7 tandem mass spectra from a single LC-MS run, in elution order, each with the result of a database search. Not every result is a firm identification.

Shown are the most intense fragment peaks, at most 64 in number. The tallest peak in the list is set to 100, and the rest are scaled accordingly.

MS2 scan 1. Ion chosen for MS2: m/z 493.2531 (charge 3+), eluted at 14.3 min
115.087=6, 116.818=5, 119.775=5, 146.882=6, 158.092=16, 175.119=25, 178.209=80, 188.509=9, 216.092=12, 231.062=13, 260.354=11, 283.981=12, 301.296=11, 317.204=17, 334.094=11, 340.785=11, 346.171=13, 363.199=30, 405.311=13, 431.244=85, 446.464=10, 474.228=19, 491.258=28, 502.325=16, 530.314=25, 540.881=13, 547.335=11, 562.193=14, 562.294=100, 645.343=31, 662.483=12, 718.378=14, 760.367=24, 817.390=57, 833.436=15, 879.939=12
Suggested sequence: [TMT6plex]-SNVN[Deamidated]DGVAQSTR [0.99]
Precursor error: +0.2 ppm; Matched intensity: 63%; Order not shown by the fragments: S10-T11
Interpreted peaks:
115.087=6 "?", 116.818=5 "?", 119.775=5 "?", 146.882=6 "?", 158.092=16 "y1-NH3", 175.119=25 "y1", 178.209=80 "?", 188.509=9 "?", 216.092=12 "?", 231.062=13 "int(N[Deamidated]D)", 260.354=11 "?", 283.981=12 "?", 301.296=11 "?", 317.204=17 "b1", 334.094=11 "?", 340.785=11 "?", 346.171=13 "y3-NH3", 363.199=30 "y3", 405.311=13 "?", 431.244=85 "b2", 446.464=10 "?", 474.228=19 "y4-NH3", 491.258=28 "y4", 502.325=16 "?", 530.314=25 "b3", 540.881=13 "?", 547.335=11 "?", 562.193=14 "?", 562.294=100 "y5", 645.343=31 "b4", 662.483=12 "?", 718.378=14 "y7", 760.367=24 "b5", 817.390=57 "b6", 833.436=15 "?", 879.939=12 "?"

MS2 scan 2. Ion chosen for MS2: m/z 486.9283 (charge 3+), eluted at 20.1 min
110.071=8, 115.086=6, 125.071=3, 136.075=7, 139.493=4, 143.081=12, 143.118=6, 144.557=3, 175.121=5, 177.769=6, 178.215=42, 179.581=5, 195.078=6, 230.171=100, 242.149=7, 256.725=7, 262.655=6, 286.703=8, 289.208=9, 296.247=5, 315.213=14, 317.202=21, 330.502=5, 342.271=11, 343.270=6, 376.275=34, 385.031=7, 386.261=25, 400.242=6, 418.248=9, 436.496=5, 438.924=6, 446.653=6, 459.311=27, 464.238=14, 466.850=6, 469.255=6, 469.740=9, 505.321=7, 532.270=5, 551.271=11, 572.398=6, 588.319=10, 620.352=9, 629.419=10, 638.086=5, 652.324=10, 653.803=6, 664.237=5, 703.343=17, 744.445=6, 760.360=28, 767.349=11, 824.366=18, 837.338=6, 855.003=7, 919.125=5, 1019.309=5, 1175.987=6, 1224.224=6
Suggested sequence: [TMT6plex]-SM[Oxidation]STDALMK[TMT6plex] as its M+1 isotope [0.90]
Matched intensity: 36%; Order not shown by the fragments: A6-M8
Interpreted peaks:
110.071=8 "?", 115.086=6 "?", 125.071=3 "?", 136.075=7 "?", 139.493=4 "?", 143.081=12 "?", 143.118=6 "?", 144.557=3 "?", 175.121=5 "?", 177.769=6 "?", 178.215=42 "?", 179.581=5 "?", 195.078=6 "?", 230.171=100 "whole tag", 242.149=7 "?", 256.725=7 "?", 262.655=6 "?", 286.703=8 "?", 289.208=9 "a1", 296.247=5 "?", 315.213=14 "?", 317.202=21 "b1", 330.502=5 "?", 342.271=11 "?", 343.270=6 "?", 376.275=34 "y1", 385.031=7 "?", 386.261=25 "?", 400.242=6 "b2-CH4SO", 418.248=9 "?", 436.496=5 "?", 438.924=6 "?", 446.653=6 "?", 459.311=27 "?", 464.238=14 "b2", 466.850=6 "?", 469.255=6 "?", 469.740=9 "?", 505.321=7 "?", 532.270=5 "?", 551.271=11 "b3", 572.398=6 "?", 588.319=10 "b4-CH4SO", 620.352=9 "?", 629.419=10 "?", 638.086=5 "?", 652.324=10 "b4", 653.803=6 "?", 664.237=5 "?", 703.343=17 "b5-CH4SO", 744.445=6 "?", 760.360=28 "?", 767.349=11 "b5", 824.366=18 "?", 837.338=6 "?", 855.003=7 "?", 919.125=5 "?", 1019.309=5 "?", 1175.987=6 "?", 1224.224=6 "?"

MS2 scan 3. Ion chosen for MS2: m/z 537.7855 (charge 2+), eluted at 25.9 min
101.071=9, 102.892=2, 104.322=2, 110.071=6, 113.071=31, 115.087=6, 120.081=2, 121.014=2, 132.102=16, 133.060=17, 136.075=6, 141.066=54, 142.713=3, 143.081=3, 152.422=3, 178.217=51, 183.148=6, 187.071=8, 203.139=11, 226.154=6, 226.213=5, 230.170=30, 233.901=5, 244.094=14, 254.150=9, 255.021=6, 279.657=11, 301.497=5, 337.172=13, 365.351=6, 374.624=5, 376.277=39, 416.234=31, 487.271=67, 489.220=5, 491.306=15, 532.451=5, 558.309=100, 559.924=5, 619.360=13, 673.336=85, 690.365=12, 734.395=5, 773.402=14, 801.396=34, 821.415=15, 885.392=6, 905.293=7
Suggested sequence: [TMT6plex]-ADAADQAAL [0.99]
Precursor error: +0.8 ppm; Matched intensity: 53%; Order not shown by the fragments: A1-D2
Interpreted peaks:
101.071=9 "imm Q", 102.892=2 "?", 104.322=2 "?", 110.071=6 "?", 113.071=31 "?", 115.087=6 "int(AA-CO)", 120.081=2 "?", 121.014=2 "?", 132.102=16 "y1", 133.060=17 "?", 136.075=6 "?", 141.066=54 "?", 142.713=3 "?", 143.081=3 "int(AA)", 152.422=3 "?", 178.217=51 "?", 183.148=6 "?", 187.071=8 "int(DA)", 203.139=11 "y2", 226.154=6 "?", 226.213=5 "?", 230.170=30 "whole tag", 233.901=5 "?", 244.094=14 "int(DQ)", 254.150=9 "?", 255.021=6 "?", 279.657=11 "?", 301.497=5 "?", 337.172=13 "?", 365.351=6 "?", 374.624=5 "?", 376.277=39 "?", 416.234=31 "b2", 487.271=67 "b3", 489.220=5 "?", 491.306=15 "?", 532.451=5 "?", 558.309=100 "b4", 559.924=5 "?", 619.360=13 "?", 673.336=85 "b5", 690.365=12 "?", 734.395=5 "?", 773.402=14 "a6", 801.396=34 "b6", 821.415=15 "?", 885.392=6 "?", 905.293=7 "?"

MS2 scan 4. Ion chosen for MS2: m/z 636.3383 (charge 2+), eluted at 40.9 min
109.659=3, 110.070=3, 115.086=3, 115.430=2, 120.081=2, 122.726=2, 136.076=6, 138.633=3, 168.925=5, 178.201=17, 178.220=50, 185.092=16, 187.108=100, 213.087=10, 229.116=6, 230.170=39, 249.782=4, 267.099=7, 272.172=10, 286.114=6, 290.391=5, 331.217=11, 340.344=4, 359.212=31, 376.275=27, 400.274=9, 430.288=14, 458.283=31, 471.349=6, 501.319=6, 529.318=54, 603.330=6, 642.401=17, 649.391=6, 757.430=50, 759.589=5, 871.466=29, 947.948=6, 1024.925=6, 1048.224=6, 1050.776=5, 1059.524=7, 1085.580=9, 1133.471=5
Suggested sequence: [TMT6plex]-EVALDNVDPA [0.99]
Precursor error: +1.0 ppm; Matched intensity: 64%; Order not shown by the fragments: V7-D8, P9-A10
Interpreted peaks:
109.659=3 "?", 110.070=3 "?", 115.086=3 "?", 115.430=2 "?", 120.081=2 "?", 122.726=2 "?", 136.076=6 "?", 138.633=3 "?", 168.925=5 "?", 178.201=17 "?", 178.220=50 "?", 185.092=16 "int(DP-CO)", 187.108=100 "y2", 213.087=10 "int(DP)", 229.116=6 "?", 230.170=39 "whole tag", 249.782=4 "?", 267.099=7 "?", 272.172=10 "?", 286.114=6 "?", 290.391=5 "?", 331.217=11 "a1", 340.344=4 "?", 359.212=31 "b1", 376.275=27 "?", 400.274=9 "?", 430.288=14 "a2", 458.283=31 "b2", 471.349=6 "?", 501.319=6 "a3", 529.318=54 "b3", 603.330=6 "?", 642.401=17 "b4", 649.391=6 "?", 757.430=50 "b5", 759.589=5 "?", 871.466=29 "b6", 947.948=6 "?", 1024.925=6 "?", 1048.224=6 "?", 1050.776=5 "?", 1059.524=7 "?", 1085.580=9 "b8", 1133.471=5 "?"

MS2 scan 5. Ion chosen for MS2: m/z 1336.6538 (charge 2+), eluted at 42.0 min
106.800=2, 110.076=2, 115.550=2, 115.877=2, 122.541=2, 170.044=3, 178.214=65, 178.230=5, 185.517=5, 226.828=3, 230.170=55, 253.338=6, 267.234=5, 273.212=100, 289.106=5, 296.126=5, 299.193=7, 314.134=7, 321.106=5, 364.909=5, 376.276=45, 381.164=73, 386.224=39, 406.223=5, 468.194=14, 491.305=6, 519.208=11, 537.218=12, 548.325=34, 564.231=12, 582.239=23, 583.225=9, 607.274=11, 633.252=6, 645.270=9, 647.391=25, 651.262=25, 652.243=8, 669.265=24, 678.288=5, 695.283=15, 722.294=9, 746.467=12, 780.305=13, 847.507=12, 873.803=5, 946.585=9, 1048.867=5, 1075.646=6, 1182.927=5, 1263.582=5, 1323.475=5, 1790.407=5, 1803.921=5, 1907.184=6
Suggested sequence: [TMT6plex]-C[Trioxidation]SNSAGVGEPSETTEVTVVGDK[TMT6plex] [0.90]
Precursor error: +1.1 ppm; Matched intensity: 52%; Order not shown by the fragments: A5-E15
Interpreted peaks:
106.800=2 "?", 110.076=2 "?", 115.550=2 "?", 115.877=2 "?", 122.541=2 "?", 170.044=3 "?", 178.214=65 "?", 178.230=5 "?", 185.517=5 "?", 226.828=3 "?", 230.170=55 "whole tag", 253.338=6 "?", 267.234=5 "?", 273.212=100 "?", 289.106=5 "?", 296.126=5 "int(EPS-H2O)", 299.193=7 "?", 314.134=7 "int(EPS)", 321.106=5 "?", 364.909=5 "?", 376.276=45 "y1", 381.164=73 "b1", 386.224=39 "?", 406.223=5 "?", 468.194=14 "b2", 491.305=6 "y2", 519.208=11 "?", 537.218=12 "?", 548.325=34 "y3", 564.231=12 "b3-H2O", 582.239=23 "b3", 583.225=9 "?", 607.274=11 "?", 633.252=6 "?", 645.270=9 "int(PSETTE)", 647.391=25 "y4", 651.262=25 "b4-H2O", 652.243=8 "b4-NH3", 669.265=24 "b4", 678.288=5 "?", 695.283=15 "?", 722.294=9 "b5-H2O", 746.467=12 "y5", 780.305=13 "b6-NH3", 847.507=12 "y6", 873.803=5 "?", 946.585=9 "y7", 1048.867=5 "?", 1075.646=6 "?", 1182.927=5 "?", 1263.582=5 "?", 1323.475=5 "?", 1790.407=5 "?", 1803.921=5 "?", 1907.184=6 "?"

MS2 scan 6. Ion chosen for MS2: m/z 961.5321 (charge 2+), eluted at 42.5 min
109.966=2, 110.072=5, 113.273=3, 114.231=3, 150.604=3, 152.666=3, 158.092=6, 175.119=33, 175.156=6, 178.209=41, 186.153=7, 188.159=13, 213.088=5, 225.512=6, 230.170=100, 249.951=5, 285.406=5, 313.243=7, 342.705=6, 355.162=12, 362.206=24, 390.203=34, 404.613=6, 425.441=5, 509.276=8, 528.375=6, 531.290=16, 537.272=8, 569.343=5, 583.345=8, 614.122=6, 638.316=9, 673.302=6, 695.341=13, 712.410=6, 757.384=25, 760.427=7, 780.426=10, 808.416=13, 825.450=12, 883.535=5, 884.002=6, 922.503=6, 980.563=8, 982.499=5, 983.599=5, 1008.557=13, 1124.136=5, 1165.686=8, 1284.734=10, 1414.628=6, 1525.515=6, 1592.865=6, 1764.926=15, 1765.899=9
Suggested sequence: [TMT6plex]-C[Carbamidomethyl]FTGLK[TMT6plex]PEQVER [0.99]
Precursor error: -0.0 ppm; Matched intensity: 57%; Order not shown by the fragments: P7-E8, V10-E11
Interpreted peaks:
109.966=2 "?", 110.072=5 "?", 113.273=3 "?", 114.231=3 "?", 150.604=3 "?", 152.666=3 "?", 158.092=6 "y1-NH3", 175.119=33 "y1", 175.156=6 "?", 178.209=41 "?", 186.153=7 "?", 188.159=13 "?", 213.088=5 "?", 225.512=6 "?", 230.170=100 "whole tag", 249.951=5 "?", 285.406=5 "?", 313.243=7 "?", 342.705=6 "?", 355.162=12 "int(PEQ)", 362.206=24 "a1", 390.203=34 "b1", 404.613=6 "?", 425.441=5 "?", 509.276=8 "a2", 528.375=6 "int(GLK[TMT6plex])", 531.290=16 "y4", 537.272=8 "b2", 569.343=5 "?", 583.345=8 "b6++", 614.122=6 "?", 638.316=9 "b3", 673.302=6 "?", 695.341=13 "b4", 712.410=6 "?", 757.384=25 "y6", 760.427=7 "b9++", 780.426=10 "a5", 808.416=13 "b5", 825.450=12 "?", 883.535=5 "?", 884.002=6 "?", 922.503=6 "?", 980.563=8 "?", 982.499=5 "?", 983.599=5 "?", 1008.557=13 "?", 1124.136=5 "?", 1165.686=8 "b6", 1284.734=10 "y9", 1414.628=6 "?", 1525.515=6 "?", 1592.865=6 "?", 1764.926=15 "?", 1765.899=9 "?"

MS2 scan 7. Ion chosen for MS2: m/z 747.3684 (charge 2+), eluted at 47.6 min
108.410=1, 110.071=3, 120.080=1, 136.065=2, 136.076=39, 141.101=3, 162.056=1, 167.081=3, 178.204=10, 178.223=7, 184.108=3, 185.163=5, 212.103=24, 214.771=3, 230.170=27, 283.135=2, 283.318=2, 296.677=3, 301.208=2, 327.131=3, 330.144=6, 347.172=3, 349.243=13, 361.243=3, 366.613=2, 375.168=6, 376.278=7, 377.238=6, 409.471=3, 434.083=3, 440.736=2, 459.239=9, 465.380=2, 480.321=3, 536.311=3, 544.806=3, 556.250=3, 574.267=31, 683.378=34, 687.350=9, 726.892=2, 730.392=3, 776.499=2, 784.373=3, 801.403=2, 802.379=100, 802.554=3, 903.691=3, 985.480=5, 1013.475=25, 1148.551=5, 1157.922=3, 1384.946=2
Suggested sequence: [TMT6plex]-GGDDLDPNYVLS [0.40]
Interpreted peaks:
108.410=1 "?", 110.071=3 "?", 120.080=1 "?", 136.065=2 "?", 136.076=39 "imm Y", 141.101=3 "?", 162.056=1 "?", 167.081=3 "?", 178.204=10 "?", 178.223=7 "?", 184.108=3 "int(PN-CO)", 185.163=5 "?", 212.103=24 "int(PN)", 214.771=3 "?", 230.170=27 "whole tag", 283.135=2 "?", 283.318=2 "?", 296.677=3 "?", 301.208=2 "?", 327.131=3 "int(DPN)", 330.144=6 "?", 347.172=3 "?", 349.243=13 "?", 361.243=3 "?", 366.613=2 "?", 375.168=6 "int(PNY)", 376.278=7 "?", 377.238=6 "?", 409.471=3 "?", 434.083=3 "?", 440.736=2 "?", 459.239=9 "b3", 465.380=2 "?", 480.321=3 "?", 536.311=3 "?", 544.806=3 "?", 556.250=3 "?", 574.267=31 "b4", 683.378=34 "?", 687.350=9 "b5", 726.892=2 "?", 730.392=3 "?", 776.499=2 "?", 784.373=3 "b6-H2O", 801.403=2 "?", 802.379=100 "b6", 802.554=3 "?", 903.691=3 "?", 985.480=5 "a8", 1013.475=25 "b8", 1148.551=5 "?", 1157.922=3 "?", 1384.946=2 "?"

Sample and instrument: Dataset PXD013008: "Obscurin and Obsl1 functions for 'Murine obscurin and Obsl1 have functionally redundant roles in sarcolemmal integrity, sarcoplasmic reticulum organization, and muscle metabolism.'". Sample origin: Mus musculus. The sample: run type: fraction series; material: tibialis anterior muscle. Enzyme: trypsin. Setup: LTQ Orbitrap Elite, HCD.